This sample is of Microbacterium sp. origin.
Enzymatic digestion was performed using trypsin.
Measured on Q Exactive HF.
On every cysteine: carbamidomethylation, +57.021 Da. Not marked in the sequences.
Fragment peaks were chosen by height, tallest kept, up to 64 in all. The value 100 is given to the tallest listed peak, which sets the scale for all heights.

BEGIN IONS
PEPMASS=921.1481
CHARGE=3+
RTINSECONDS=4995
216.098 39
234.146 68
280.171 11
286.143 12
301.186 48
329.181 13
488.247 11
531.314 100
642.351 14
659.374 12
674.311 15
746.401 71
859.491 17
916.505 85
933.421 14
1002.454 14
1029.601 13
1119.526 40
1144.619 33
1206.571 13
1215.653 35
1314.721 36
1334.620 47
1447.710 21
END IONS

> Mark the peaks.
- y2, 234.146
- y5, 531.314
- y6, 659.374
- y7, 746.401
- y8, 859.491
- y9, 916.505
- y10, 1029.601
- y11, 1144.619
- y12, 1215.653
- y13, 1314.721
- b4, 488.247
- b6, 674.311
- b9, 933.421
- b11, 1119.526
- b12, 1206.571
- b13, 1334.620
- b14, 1447.710
- y6-NH3, 642.351
- b10-H2O, 1002.454
- int SQ, 216.098
- int VAD, 286.143
- int SQI, 329.181

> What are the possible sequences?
{"RTTEGETGTSVSQIVADLGISQPTVSK": "secure, 99%"}